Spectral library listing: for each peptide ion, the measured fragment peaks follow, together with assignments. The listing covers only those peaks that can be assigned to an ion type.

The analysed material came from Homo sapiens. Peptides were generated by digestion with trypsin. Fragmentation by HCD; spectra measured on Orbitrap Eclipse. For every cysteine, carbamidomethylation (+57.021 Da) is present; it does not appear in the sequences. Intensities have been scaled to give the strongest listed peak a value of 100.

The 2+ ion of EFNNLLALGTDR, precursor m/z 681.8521
120.080|45 F immonium
175.118|42 y1
249.123|28 a2
259.107|10 b2-H2O
431.186|8 y4-NH3
448.214|38 y4
487.192|11 b4-H2O
488.182|10 b4-NH3
561.298|38 y5
600.276|16 b5-H2O
618.293|11 b5
632.334|100 y6
745.420|98 y7
858.503|21 y8
972.546|22 y9
1086.589|23 y10
1087.585|23 y10+i
Probability correct: 0.99

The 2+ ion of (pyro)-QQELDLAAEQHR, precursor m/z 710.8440
240.098|41 b2
358.162|29 internal ELD
369.137|100 b3
482.224|38 b4
569.280|25 y4
597.253|66 b5
640.311|99 y5
781.370|18 b7
824.438|62 y7
939.465|87 y8
1052.539|22 y9
Probability correct: 0.99

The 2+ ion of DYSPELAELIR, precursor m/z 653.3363
136.076|31 Y immonium
251.102|100 a2
601.355|44 y5
714.446|49 y6
843.491|38 y7
940.546|84 y8
1027.583|54 y9
Probability correct: 0.99